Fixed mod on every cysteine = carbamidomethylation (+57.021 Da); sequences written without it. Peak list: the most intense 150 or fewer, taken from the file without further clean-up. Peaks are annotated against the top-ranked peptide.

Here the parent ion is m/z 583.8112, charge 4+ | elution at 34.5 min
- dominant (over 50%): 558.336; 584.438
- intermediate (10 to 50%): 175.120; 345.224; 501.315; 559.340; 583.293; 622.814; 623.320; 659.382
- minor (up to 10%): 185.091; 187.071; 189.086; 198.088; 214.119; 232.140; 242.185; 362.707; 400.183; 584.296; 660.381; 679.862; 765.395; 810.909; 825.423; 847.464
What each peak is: y1 175.120; int TS 189.086; int GGV 214.119; y2 232.140; b2 242.185; y3 345.224; y5 501.315; y6 558.336; y6 isotope 559.340; b11++ 622.814; b11++ isotope 623.320; y7 659.382; y7 isotope 660.381; y9 847.464
Plausible peptides:
1. IKTSYGTLHDQLQSTTGGVLGR, 0.90
Elemental formula: C100H166N30O34
Calculated monoisotopic mass: 2331.2183 Da
Error: -1.1 ppm
Matched intensity: 62%
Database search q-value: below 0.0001

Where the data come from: The analysed material came from Caulobacter vibrioides. Formaldehyde-crosslinked cells grown in M2G with xylose were lysed (French press, Triton X-100), anti-FLAG magnetic bead pull-down, on-bead trypsin digestion, C18 cleanup, LC-MS/MS on Q Exactive Plus. Sample conditions: strain: NA1000 derivative; material: cells; extract: anti-FLAG co-immunoprecipitation after formaldehyde crosslinking. For digestion, trypsin was used. Acquisition details: instrument Q Exactive Plus, fragmentation HCD.